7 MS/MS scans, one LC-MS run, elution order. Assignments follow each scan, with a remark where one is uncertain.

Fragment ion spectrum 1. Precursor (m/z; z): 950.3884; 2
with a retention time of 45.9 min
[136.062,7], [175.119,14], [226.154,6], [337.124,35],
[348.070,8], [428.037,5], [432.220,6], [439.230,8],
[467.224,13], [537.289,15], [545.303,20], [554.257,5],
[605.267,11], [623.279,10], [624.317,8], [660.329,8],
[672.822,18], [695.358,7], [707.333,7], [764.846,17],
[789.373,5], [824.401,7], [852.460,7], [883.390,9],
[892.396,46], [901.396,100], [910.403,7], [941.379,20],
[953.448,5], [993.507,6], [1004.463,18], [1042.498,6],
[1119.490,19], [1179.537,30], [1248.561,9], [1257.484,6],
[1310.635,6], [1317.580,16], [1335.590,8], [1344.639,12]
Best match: LSEHSS(ph)PEEEASPHQR
Conf.: almost certain
Elemental formula: C74H115N24O33P
Peak identities: y1 at 175.12, y4 at 537.29, y5 at 624.32, y6 at 695.36, y7 at 824.40, y8 at 953.45, y10 at 1179.54, b4 at 467.22, b5 at 554.26, y11-H3PO4 at 1248.56, y12-H3PO4 at 1335.59, b6-H3PO4 at 623.28, a4 at 439.23

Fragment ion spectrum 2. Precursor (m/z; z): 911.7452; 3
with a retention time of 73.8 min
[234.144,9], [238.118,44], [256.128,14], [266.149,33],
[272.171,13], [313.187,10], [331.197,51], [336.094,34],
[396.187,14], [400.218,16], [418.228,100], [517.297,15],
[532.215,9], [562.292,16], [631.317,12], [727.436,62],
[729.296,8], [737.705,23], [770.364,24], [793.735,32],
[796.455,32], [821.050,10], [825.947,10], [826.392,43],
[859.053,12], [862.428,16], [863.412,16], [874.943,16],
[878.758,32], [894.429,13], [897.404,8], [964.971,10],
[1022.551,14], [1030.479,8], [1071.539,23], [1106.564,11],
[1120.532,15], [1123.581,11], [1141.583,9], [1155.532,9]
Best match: SAPAS(ph)PVQS(ph)PAKEAETKS(ph)PLVSPSK
Conf.: more likely than not
Other candidates: S(ph)APASPVQS(ph)PAKEAETKS(ph)PLVSPSK, less likely
These differ only in where the modification sits.
Peak identities (best match): y2 at 234.14, y3 at 331.20, y4 at 418.23, y5 at 517.30, y7 at 727.44, y8 at 894.43, y10 at 1123.58, y10²⁺ at 562.29, y16²⁺ at 874.94, y20²⁺ at 1120.53, y23³⁺ at 859.05, b3 at 256.13, y3-H2O at 313.19, y4-H2O at 400.22, y8-H3PO4 at 796.46, y20-H3PO4²⁺ at 1071.54, b3-H2O at 238.12, b5-H3PO4 at 396.19, internal PAS(ph) at 336.09, internal PAS(ph)PV at 532.22

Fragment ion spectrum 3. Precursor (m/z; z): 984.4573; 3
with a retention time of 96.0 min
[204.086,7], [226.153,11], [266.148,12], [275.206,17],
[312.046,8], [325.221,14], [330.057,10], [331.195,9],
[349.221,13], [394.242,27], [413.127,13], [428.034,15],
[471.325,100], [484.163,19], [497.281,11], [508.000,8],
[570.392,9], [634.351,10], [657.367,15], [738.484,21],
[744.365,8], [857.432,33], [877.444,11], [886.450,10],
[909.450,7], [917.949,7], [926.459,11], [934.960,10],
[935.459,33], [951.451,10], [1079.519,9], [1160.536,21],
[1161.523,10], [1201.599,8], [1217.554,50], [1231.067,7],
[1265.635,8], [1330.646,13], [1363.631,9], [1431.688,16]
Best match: KPPAPPS(ph)PVQSQS(ph)PSTNWS(ph)PAVPVKK
Conf.: about even
Other candidates: KPPAPPS(ph)PVQS(ph)QSPSTNWS(ph)PAVPVKK, less likely; KPPAPPS(ph)PVQSQS(ph)PS(ph)TNWSPAVPVKK, less likely; KPPAPPS(ph)PVQSQSPS(ph)TNWS(ph)PAVPVKK, less likely
These differ only in where the modification sits.
Peak identities (best match): y2 at 275.21, y4 at 471.33, y5 at 570.39, y7 at 738.48, b2 at 226.15, b4 at 394.24, b10 at 1079.52, b7-H3PO4 at 657.37, b13-H3PO4 at 1363.63, internal PPA at 266.15, internal PVK at 325.22

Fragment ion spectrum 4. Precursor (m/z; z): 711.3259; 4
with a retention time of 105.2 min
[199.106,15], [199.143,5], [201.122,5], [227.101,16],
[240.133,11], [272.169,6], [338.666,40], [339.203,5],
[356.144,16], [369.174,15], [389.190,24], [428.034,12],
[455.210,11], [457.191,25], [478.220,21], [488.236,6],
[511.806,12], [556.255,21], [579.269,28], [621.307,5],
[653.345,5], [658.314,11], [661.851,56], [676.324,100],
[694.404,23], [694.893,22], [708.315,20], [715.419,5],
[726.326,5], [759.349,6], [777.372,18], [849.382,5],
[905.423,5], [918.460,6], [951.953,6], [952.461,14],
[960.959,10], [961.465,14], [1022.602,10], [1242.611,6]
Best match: TPEEVST(ph)PPEEDRLYLQTPTSSER picked at isotope +1
Conf.: about even
Other candidates: TPEEVS(ph)TPPEEDRLYLQTPTSSER picked at isotope +1, less likely
These differ only in where the modification sits.
Peak identities (best match): y4 at 478.22, y5 at 579.27, y6 at 676.32, y6²⁺ at 338.67, y7 at 777.37, y7²⁺ at 389.19, y8 at 905.42, y16²⁺ at 960.96, b2 at 199.11, b4 at 457.19, b5 at 556.26, y6-H2O at 658.31, y7-H2O at 759.35, y16-H2O²⁺ at 951.95, y16-NH3²⁺ at 952.46, b7-H3PO4 at 726.33, internal PE at 227.10, internal PEE at 356.14, internal PEEV at 455.21, y16²⁺ M+1 at 961.47

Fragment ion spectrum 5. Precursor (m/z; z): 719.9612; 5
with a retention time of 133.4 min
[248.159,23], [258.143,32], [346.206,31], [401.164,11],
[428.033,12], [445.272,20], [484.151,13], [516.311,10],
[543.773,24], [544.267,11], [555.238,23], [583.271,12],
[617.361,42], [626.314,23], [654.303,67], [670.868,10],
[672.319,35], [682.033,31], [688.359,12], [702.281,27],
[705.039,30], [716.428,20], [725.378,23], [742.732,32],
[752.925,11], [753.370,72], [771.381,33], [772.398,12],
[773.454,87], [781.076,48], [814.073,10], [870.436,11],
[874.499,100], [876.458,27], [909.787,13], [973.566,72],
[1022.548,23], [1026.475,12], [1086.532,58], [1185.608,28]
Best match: EGVVHGVAT(ph)VAEKT(ph)KEQVTN(deam)VGGAVVTGVTAVAQK picked at isotope +1
Conf.: less likely
Other candidates: EGVVHGVAT(ph)VAEKTKEQVT(ph)NVGGAVVTGVTAVAQK picked at isotope +2, less likely; EGVVHGVAT(ph)VAEKT(ph)KEQVTNVGGAVVTGVTAVAQK picked at isotope +2, less likely
Peak identities (best match): y3 at 346.21, y4 at 445.27, y5 at 516.31, y6 at 617.36, y7 at 716.43, y8 at 773.45, y9 at 874.50, y10 at 973.57, a3 at 258.14

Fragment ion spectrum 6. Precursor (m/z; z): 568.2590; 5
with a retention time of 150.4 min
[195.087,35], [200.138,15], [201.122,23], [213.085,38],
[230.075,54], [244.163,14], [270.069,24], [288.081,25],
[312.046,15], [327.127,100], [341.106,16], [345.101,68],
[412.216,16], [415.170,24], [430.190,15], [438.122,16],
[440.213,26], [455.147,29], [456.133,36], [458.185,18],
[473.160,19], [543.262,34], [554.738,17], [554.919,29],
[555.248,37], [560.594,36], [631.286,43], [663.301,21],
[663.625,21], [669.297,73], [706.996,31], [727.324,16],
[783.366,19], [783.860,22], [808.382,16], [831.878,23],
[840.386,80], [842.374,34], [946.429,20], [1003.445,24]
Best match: HGGYKPSDEHKTDLNPDNLQGGDDLD
Conf.: highly likely
Elemental formula: C118H177N35O47
Peak identities: b2 at 195.09, b4 at 415.17, b5 at 543.26, b8 at 842.37, b10²⁺ at 554.74, b14²⁺ at 783.37, b15²⁺ at 840.39, b15³⁺ at 560.59, b17²⁺ at 946.43, b17³⁺ at 631.29, b18²⁺ at 1003.45, b18³⁺ at 669.30, b19³⁺ at 707.00, b15-NH3²⁺ at 831.88, internal PD at 213.09, internal DN at 230.08, internal GDD at 288.08, internal NPD at 327.13, internal GGDD at 345.10, internal DLNP at 440.21

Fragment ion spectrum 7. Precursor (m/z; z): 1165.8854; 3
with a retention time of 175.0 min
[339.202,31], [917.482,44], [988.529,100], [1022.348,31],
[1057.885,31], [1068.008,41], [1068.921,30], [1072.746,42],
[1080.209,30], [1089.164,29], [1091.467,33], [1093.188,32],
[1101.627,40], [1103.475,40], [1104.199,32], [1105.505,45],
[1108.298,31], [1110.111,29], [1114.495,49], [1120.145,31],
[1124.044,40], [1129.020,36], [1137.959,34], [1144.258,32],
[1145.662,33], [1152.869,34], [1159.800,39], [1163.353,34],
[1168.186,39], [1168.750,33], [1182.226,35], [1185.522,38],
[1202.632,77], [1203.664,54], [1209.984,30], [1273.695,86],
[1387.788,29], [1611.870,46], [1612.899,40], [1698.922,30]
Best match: no peptide assigned

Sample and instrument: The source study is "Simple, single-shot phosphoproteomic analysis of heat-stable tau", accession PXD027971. The study's record names Macaca mulatta and Rattus norvegicus. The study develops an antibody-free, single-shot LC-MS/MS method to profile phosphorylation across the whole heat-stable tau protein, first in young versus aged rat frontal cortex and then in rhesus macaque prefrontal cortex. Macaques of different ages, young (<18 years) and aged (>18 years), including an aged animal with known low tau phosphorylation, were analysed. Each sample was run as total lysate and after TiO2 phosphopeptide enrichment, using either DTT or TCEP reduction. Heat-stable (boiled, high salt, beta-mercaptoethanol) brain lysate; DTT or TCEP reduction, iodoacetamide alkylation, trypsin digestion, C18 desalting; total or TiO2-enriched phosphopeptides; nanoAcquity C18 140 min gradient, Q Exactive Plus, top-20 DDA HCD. Conditions of this sample: material: dorsolateral prefrontal cortex; time: 28.6 years of age; age group: aged; extract: heat-stable fraction, TiO2 phosphopeptide enrichment. Cleavage enzyme: trypsin.